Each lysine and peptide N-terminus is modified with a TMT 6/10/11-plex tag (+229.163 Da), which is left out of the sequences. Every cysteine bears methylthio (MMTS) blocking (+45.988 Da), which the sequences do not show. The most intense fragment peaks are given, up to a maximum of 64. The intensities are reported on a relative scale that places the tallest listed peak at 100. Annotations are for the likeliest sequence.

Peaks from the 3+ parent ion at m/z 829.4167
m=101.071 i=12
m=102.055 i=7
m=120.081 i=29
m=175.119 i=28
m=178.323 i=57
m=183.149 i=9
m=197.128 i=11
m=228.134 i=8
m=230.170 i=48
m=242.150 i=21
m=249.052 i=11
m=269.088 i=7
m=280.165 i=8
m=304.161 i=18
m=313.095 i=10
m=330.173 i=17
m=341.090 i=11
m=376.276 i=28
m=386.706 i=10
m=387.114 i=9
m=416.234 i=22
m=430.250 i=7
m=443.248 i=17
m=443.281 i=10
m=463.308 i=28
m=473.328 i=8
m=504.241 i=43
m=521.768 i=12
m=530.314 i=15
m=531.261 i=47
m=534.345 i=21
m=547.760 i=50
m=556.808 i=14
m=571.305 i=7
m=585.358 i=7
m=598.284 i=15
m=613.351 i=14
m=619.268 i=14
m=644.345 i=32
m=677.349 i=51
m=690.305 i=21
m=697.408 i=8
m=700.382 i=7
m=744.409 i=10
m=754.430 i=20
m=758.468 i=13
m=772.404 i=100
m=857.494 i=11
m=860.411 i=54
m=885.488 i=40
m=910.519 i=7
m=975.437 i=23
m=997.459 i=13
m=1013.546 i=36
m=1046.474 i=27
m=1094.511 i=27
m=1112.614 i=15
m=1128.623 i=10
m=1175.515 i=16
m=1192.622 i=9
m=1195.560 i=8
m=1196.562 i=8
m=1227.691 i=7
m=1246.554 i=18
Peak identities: 677.35 b5, 547.76 y7^2+, 230.17 cleaved tag, 120.08 F immonium, 376.28 y1, 463.31 y2, 1094.51 y7, 534.35 y3, 754.43 y5, 530.31 b4, 598.28 y8^2+, 613.35 b5-CH4SO, 997.46 y6, 1128.62 b10-CH4SO, 443.28 b3, 1192.62 b10, 697.41 y4, 1196.56 y8 iso1, 1195.56 y8, 1227.69 b11-CH4SO, 910.52 b8-CH4SO
Interpretation: GGVSM[+15.9949]PLSFAVTPY[+79.9663]GYASK
Posterior probability: 0.99
Mods: oxidation on M5 and phosphorylation on Y14
Elemental formula: C105[13C]8H175N22[15N]2O34PS
Precursor mass error: -3.5 ppm
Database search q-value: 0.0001
Species: Mus musculus

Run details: The analysed material came from Mus musculus. Recorded for this sample: strain: C57BL/6J; material: quadriceps muscle; extract: TiO2 phosphopeptide enrichment (acetyl-lysine flow-through); sex: male; mixed groups: young, aged, aged + Corylin, pooled reference. The sample was digested using trypsin. The instrument in this experiment was Orbitrap Fusion Lumos.